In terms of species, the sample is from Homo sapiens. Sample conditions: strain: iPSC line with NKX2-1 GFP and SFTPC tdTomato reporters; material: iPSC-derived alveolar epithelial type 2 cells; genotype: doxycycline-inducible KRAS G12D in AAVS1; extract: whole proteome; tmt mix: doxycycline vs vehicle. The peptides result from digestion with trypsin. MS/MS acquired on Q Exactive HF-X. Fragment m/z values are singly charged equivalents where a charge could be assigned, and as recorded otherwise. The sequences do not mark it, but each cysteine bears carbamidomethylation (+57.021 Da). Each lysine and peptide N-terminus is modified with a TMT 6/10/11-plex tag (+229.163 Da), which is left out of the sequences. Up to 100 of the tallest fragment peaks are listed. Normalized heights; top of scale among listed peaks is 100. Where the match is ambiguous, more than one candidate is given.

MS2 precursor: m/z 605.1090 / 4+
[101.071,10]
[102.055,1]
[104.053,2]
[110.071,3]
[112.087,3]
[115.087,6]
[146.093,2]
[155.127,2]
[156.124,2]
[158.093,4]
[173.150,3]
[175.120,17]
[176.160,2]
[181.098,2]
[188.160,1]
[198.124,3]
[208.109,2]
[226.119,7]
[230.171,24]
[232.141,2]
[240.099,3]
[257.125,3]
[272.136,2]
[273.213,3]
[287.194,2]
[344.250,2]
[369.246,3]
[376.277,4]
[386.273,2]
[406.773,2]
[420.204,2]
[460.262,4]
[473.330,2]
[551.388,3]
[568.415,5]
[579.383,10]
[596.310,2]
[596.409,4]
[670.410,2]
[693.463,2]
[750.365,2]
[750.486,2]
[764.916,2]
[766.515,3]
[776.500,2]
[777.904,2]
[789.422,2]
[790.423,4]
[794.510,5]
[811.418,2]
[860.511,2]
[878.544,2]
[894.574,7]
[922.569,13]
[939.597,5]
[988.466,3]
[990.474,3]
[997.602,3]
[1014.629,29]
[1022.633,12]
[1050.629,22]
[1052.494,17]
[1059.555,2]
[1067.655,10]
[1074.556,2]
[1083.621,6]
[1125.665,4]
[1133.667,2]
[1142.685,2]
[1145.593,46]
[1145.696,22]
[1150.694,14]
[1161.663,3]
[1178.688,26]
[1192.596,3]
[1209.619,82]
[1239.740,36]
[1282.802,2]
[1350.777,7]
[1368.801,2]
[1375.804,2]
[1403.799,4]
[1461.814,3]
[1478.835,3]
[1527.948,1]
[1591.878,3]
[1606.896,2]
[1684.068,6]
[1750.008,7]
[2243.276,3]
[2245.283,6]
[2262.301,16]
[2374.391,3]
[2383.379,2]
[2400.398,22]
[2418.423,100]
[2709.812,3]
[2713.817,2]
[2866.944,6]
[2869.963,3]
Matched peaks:
imm(Q): 101.071
imm(R-NH3): 112.087
y1-NH3+: 158.093
y1+: 175.120
intact tag: 230.171
y2+: 232.141
b1+: 386.273
a3+: 568.415
b3-NH3+: 579.383
b3+: 596.409
int PSQK: 670.410
b4+: 693.463
a5+: 766.515
b5-H2O+: 776.500
b5+: 794.510
a6+: 894.574
b6+: 922.569
y7-NH3+: 997.602
y7+: 1014.629
a7+: 1022.633
b7+: 1050.629
y8-NH3+: 1125.665
y8+: 1142.685
a8+: 1150.694
b8-NH3+: 1161.663
b8+: 1178.688
y9+: 1239.740
y10-NH3+: 1350.777
a10+: 1375.804
b10+: 1403.799
y11-NH3+: 1478.835
y12-NH3+: 1606.896
Proposed sequence: RPLPTQQQPQPSQKLGR
Posterior probability: 99%
Next best: -
Modified residues: only the fixed ones
Calculated mass: 2416.4069 Da
Precursor error: +0.0 ppm
Protein match: CXXC-type zinc finger protein 1 (CXXC1, Q9P0U4)
Position in protein: 237-253
Protein's organism: Homo sapiens
Measured neutral mass: 2416.407 Da
Order not shown by the fragments: P2-L3, P11-L15